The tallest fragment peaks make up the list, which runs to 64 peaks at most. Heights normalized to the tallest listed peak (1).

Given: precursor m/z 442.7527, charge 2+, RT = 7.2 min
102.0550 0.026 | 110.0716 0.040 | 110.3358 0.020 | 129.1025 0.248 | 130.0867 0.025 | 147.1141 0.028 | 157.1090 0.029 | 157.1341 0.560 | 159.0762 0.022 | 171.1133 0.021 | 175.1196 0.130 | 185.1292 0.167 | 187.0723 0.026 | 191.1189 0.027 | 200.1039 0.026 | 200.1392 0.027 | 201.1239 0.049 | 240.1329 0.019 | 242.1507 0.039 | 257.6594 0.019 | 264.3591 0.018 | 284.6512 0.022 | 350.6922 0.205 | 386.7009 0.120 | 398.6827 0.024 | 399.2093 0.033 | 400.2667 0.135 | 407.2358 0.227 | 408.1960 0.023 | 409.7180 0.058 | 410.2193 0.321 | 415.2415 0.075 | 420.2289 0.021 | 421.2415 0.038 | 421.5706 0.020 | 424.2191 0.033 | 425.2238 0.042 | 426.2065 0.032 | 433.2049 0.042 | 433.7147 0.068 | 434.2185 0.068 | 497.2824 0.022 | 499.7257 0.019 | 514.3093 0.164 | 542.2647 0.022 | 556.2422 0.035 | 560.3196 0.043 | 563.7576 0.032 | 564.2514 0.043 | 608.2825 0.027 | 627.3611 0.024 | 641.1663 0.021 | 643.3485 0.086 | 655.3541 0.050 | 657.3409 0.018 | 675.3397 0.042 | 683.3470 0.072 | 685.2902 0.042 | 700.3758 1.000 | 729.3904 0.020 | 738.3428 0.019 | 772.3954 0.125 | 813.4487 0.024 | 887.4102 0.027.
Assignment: ALGENPKR
Posterior probability: 0.99
Not ruled out: none
Calculated monoisotopic mass: 883.4876 Da | Precursor mass error: +3.7 ppm | Matched intensity: 57% | Bond coverage: 6 of 7 | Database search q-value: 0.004 | Peptide ends: one end was not made by the enzyme
Assigned peaks:
175.1196	y1
400.2667	y3
514.3093	y4
257.6594	y4^2+
643.3485	y5
700.3758	y6
350.6922	y6^2+
407.2358	y7^2+
185.1292	b2
242.1507	b3
157.1090	y1-18
497.2824	y4-17
683.3470	y6-17
157.1341	a2
159.0762	int. GE-28
171.1133	int. LG
187.0723	int. GE
102.0550	imm E

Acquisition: The sample derives from Desulfofundulus sp. TPOSR. The sample: strain: TPOSR (DSM 110707); genome: GCF_011393055.1; material: cells; treatment: lactate (20 mM) as electron donor; time: mid-exponential phase. Digestion of the proteins employed trypsin. Tandem mass spectra were obtained on Orbitrap Exploris 480 by means of HCD fragmentation.